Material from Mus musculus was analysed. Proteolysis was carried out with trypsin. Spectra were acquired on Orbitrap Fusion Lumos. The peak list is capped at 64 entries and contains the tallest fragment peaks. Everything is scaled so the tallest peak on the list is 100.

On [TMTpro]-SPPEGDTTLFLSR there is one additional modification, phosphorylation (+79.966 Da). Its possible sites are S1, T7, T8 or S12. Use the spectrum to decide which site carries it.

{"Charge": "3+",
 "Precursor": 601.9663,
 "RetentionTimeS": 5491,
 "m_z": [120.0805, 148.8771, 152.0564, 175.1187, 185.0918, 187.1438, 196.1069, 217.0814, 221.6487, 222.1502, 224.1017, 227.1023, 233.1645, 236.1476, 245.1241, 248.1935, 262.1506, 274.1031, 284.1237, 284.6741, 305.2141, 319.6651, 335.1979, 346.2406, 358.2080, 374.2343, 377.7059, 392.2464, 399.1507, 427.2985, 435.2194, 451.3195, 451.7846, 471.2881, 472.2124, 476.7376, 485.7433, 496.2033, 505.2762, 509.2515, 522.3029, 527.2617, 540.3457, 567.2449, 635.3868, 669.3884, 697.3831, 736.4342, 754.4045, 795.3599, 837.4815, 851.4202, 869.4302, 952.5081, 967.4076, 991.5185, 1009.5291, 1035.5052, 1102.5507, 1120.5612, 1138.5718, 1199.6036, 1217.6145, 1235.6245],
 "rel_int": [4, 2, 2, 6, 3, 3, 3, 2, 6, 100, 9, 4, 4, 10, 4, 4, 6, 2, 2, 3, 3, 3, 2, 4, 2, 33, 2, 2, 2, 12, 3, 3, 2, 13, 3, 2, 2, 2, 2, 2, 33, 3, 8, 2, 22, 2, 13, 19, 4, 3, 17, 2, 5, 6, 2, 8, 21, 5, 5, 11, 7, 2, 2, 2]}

Answer: S1 ([TMTpro]-S[Phospho]PPEGDTTLFLSR). With the modification on S1 there is a fit to y7 at 837.4815, y9 at 1009.5291 and y10 at 1138.5718; with it on T7 there is not. The evidence from y6 at 736.4342, y7 at 837.4815 and y9 at 1009.5291 fits S1 and not T8. Fits S1, not S12: y4 at 522.3029, y5 at 635.3868 and y9 at 1009.5291.

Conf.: 99%
Matched peaks: 120.0805 immonium F | 175.1187 y1 | 217.0814 int DT | 227.1023 int PE | 245.1241 y2-NH3 | 262.1506 y2 | 274.1031 int GDT | 284.1237 int PEG | 305.2141 intact tag | 358.2080 y3-NH3 | 399.1507 int PEGD | 471.2881 b2-H3PO4 | 472.2124 b1 | 496.2033 int PPEGD | 522.3029 y4 | 635.3868 y5 | 697.3831 b4-H3PO4 | 736.4342 y6 | 754.4045 b5-H3PO4 | 795.3599 b4 | 837.4815 y7 | 869.4302 b6-H3PO4 | 952.5081 y8 | 967.4076 b6 | 991.5185 y9-H2O | 1009.5291 y9 | 1120.5612 y10-H2O | 1138.5718 y10 | 1217.6145 y11-H2O | 1235.6245 y11